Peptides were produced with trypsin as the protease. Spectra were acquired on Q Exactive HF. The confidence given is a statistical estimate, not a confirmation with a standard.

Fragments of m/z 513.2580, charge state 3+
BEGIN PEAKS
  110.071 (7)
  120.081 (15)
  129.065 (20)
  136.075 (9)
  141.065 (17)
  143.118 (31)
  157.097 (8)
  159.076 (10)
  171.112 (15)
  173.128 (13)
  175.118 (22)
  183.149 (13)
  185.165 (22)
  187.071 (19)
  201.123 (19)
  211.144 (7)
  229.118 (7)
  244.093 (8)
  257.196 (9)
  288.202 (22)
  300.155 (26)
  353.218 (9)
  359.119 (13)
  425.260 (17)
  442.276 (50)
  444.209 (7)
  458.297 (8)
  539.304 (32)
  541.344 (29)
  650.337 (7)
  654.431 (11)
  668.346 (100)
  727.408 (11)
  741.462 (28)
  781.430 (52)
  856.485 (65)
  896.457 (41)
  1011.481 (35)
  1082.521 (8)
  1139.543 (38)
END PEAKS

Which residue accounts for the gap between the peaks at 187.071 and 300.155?
The step is 113.084; leucine or isoleucine (L/I) has residue mass 113.084 and matches it.

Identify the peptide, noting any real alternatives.
ADLVGADDIENHLR
Match confidence: confident, 99%

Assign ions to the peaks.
{"y1": 175.118, "y2": 288.202, "y3": 425.260, "y4": 539.304, "y5": 668.346, "y6": 781.430, "y7": 896.457, "y8": 1011.481, "y9": 1082.521, "y10": 1139.543, "b2": 187.071, "b3": 300.155, "y5-H2O": 650.337, "a2": 159.076, "internal-GA": 129.065, "internal-VG": 157.097, "internal-DL-CO": 201.123, "internal-DL": 229.118, "internal-EN": 244.093, "internal-GADD": 359.119, "immonium H": 110.071}
Probably mixed in: AVDSLVPIGR (2+, m/z 513.80): b2 171.112, y4 442.276, y5 541.344, y6 654.431, y7 741.462, y8 856.485